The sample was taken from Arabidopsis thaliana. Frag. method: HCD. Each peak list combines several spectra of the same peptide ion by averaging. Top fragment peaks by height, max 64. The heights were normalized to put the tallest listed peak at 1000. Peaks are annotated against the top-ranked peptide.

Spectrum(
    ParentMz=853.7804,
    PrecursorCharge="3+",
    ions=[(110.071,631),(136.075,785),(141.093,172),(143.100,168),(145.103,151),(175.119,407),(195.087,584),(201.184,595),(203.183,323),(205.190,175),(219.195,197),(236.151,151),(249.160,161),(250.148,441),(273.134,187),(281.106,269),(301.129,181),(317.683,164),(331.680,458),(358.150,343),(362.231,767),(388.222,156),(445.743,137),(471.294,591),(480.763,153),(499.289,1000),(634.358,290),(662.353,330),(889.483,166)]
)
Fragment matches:
* 110.071 = immonium H
* 136.075 = immonium Y
* 175.119 = y1
* 250.148 = b2 2+
* 273.134 = int. HY-CO
* 301.129 = int. HY
* 331.680 = b3 2+
* 362.231 = b1
* 388.222 = b4 2+
* 471.294 = a2
* 480.763 = b6 2+
* 499.289 = b2
* 634.358 = a3
* 662.353 = b3
* 889.483 = b5
Interpretation: [iTRAQ8plex]-GHYLNATAGTC[Carbamidomethyl]EEMIK[iTRAQ8plex]R
Confidence: 90%
Formula: C95[13C]14H179N31[15N]2O33S2
Calculated monoisotopic mass: 2558.3195 Da
Share of listed intensity explained: 65%
Residues whose order the peaks leave open: T7-K16